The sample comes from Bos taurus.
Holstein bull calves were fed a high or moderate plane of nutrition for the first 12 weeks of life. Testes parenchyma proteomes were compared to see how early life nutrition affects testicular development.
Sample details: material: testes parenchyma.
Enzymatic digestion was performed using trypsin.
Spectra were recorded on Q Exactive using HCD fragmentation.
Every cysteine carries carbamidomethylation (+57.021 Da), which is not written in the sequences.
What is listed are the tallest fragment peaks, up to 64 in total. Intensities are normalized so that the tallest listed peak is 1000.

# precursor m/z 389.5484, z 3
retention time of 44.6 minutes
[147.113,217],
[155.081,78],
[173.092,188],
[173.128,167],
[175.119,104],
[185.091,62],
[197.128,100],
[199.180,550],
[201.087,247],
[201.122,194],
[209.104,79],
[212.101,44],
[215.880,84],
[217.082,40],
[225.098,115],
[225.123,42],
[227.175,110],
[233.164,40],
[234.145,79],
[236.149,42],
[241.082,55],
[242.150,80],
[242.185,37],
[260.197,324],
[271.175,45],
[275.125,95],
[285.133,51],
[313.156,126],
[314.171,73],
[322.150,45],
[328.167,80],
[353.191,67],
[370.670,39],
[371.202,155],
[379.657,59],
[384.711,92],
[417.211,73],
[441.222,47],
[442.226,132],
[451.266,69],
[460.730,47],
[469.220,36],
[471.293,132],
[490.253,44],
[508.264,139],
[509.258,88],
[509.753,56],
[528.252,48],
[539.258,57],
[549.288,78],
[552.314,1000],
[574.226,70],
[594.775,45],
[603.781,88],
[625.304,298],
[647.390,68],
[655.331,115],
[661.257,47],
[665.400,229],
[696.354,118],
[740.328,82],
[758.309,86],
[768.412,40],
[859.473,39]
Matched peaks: y1 147.113 | y4++ 236.149 | y2-H2O 242.185 | y2 260.197 | y4 471.293 | y8-NH3++ 490.253 | b6 696.354 | y7 859.473
Likeliest peptide: VAHWTTPNLK
Est. probability: 90%
Elemental formula: C54H83N15O14
Intensity explained: 13%
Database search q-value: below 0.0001
Protein's organism: Bos taurus
Order not shown by the fragments: V1-H3, W4-T6, P7-N8